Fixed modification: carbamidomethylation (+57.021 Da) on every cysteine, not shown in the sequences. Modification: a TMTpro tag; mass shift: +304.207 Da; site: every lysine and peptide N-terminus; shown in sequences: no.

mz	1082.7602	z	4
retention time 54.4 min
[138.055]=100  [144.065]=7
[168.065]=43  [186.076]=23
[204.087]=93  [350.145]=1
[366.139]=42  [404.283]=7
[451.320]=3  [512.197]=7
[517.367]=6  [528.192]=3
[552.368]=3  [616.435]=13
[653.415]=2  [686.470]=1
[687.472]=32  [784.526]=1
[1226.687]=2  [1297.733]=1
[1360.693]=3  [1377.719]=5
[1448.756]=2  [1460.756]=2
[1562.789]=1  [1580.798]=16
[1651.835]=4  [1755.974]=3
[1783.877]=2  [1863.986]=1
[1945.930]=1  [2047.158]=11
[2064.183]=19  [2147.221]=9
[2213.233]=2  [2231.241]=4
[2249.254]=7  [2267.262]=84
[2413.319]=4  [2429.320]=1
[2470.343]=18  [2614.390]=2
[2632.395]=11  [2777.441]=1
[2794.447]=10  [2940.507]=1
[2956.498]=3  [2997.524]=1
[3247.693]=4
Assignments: 138.055 -> oxonium HexNAc fragment | 144.065 -> oxonium HexNAc fragment | 168.065 -> oxonium HexNAc-2H2O | 186.076 -> oxonium HexNAc-H2O | 204.087 -> oxonium HexNAc | 366.139 -> oxonium HexHexNAc | 404.283 -> b1 | 451.320 -> y1 | 512.197 -> oxonium HexHexNAcFuc | 517.367 -> b2 | 528.192 -> oxonium Hex2HexNAc | 552.368 -> y2 | 616.435 -> b3 | 653.415 -> y3 | 687.472 -> b4 | 784.526 -> b5 | 1226.687 -> b9 | 1297.733 -> b10 | 1360.693 -> y10-17 | 1377.719 -> y10 | 1448.756 -> y11 | 2064.183 -> Y0 | 2267.262 -> Y1 | 2413.319 -> Y1+Fuc | 2470.343 -> Y2 | 2632.395 -> Y3 | 2794.447 -> Y4 | 2956.498 -> Y5
Possible identities:
* VLVAPPSEEANTTK with an N-glycan of about 2264 Da, composition not settled (0.90)
Observed mass: 4327.012 Da

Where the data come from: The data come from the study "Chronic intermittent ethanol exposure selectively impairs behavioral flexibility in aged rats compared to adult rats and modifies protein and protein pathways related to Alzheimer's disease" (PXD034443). Source organism: Rattus norvegicus. Proteins were cut into peptides with trypsin. For these measurements the instrument was Q Exactive HF.